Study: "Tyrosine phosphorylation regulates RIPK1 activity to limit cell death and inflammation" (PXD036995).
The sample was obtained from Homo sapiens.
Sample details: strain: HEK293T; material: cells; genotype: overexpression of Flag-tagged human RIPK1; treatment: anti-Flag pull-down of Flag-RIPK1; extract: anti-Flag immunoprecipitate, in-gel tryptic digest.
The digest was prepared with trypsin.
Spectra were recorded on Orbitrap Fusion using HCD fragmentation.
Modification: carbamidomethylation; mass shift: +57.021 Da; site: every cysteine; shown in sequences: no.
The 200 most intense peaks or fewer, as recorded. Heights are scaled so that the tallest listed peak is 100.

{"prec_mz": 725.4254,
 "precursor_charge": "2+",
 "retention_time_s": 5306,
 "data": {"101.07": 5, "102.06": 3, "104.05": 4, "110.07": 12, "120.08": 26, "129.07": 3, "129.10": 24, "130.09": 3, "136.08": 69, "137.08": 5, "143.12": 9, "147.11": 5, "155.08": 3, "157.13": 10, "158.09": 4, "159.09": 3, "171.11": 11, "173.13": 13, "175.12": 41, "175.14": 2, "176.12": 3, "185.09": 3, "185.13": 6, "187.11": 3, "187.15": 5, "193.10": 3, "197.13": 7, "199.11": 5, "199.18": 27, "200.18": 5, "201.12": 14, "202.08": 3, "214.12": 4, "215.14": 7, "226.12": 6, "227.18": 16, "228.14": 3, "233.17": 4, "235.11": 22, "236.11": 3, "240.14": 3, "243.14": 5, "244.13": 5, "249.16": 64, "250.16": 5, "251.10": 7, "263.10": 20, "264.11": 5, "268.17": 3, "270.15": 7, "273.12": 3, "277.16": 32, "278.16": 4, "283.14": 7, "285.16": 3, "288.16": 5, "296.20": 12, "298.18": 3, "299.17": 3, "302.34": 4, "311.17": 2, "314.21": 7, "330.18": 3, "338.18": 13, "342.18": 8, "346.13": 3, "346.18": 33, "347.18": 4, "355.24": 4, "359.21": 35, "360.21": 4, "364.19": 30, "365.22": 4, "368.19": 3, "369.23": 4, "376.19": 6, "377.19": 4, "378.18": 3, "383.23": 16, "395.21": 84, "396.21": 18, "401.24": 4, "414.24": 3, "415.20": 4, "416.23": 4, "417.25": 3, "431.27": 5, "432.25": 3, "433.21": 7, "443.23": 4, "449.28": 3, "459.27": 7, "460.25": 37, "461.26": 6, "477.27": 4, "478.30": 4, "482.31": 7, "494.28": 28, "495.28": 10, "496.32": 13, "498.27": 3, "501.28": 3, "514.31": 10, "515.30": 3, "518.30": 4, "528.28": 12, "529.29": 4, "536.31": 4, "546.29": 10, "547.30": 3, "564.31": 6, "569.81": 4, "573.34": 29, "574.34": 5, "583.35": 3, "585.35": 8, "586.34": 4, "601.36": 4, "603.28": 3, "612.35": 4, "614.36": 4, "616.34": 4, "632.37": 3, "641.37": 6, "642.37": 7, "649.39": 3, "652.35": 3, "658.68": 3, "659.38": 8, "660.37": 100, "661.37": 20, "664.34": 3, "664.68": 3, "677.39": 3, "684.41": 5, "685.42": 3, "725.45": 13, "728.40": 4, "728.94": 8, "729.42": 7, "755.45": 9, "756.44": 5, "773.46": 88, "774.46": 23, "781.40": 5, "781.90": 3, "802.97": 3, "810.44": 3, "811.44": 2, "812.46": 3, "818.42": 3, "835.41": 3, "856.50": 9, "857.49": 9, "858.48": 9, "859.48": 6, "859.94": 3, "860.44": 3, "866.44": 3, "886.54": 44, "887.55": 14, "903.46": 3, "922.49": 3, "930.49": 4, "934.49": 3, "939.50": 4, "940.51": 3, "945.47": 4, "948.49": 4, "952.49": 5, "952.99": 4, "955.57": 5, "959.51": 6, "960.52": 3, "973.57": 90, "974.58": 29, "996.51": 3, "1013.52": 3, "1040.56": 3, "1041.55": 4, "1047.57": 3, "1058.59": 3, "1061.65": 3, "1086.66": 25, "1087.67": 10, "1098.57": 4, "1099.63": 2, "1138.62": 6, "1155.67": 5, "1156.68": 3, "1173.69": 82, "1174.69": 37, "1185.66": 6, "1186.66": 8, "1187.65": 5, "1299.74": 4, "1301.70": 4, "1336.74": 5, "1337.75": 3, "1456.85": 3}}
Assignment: LYSLSLLSLTPSR (99%)
Formula: C66H112N16O20
Explained intensity: 60%
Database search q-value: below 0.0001
Protein match: Protein KHNYN (KHNYN, O15037)
Organism: Homo sapiens
Neutral mass: 1448.836 Da
Stretches of unproven order: P11-S12
Labelled peaks: 175.12 [y1 +R], 359.21 [y3 +PS], 460.25 [y4 +T], 573.34 [y5 +L], 660.37 [y6 +S], 773.46 [y7 +L], 886.54 [y8 +L], 973.57 [y9 +S], 1086.66 [y10 +L], 1173.69 [y11 +S], 1336.74 [y12 +Y], 277.16 [b2 +LY], 364.19 [b3 +S], 477.27 [b4 +L], 564.31 [b5 +S], 677.39 [b6 +L], 158.09 [y1-NH3], 342.18 [y3-NH3], 443.23 [y4-NH3], 755.45 [y7-H2O], 756.44 [y7-NH3], 1155.67 [y11-H2O], 346.18 [b3-H2O], 459.27 [b4-H2O], 546.29 [b5-H2O], 659.38 [b6-H2O], 249.16 [a2], 449.28 [a4], 536.31 [a5], 649.39 [a6], 171.11 [internal-TP-CO], 173.13 [internal-SL-CO], 185.09 [internal-PS], 187.15 [internal-LT-CO], 197.13 [internal-LT-H2O], 199.11 [internal-TP], 199.18 [internal-LL-CO], 201.12 [internal-SL], 215.14 [internal-LT], 227.18 [internal-LL], 251.10 [internal-YS], 270.15 [internal-SLS-H2O], 288.16 [internal-SLS], 296.20 [internal-LSL-H2O], 314.21 [internal-LSL], 401.24 [internal-SLSL], 136.08 [imm(Y)], 137.08 [imm(Y) 13C], 176.12 [y1 13C], 200.18 [internal-LL-CO 13C], 250.16 [a2 13C], 278.16 [b2 13C], 347.18 [b3-H2O 13C], 360.21 [y3 13C], 461.26 [y4 13C], 547.30 [b5-H2O 13C], 661.37 [y6 13C], 774.46 [y7 13C], 887.55 [y8 13C], 974.58 [y9 13C], 1087.67 [y10 13C], 1156.68 [y11-H2O 13C], 1174.69 [y11 13C], 1337.75 [y12 13C]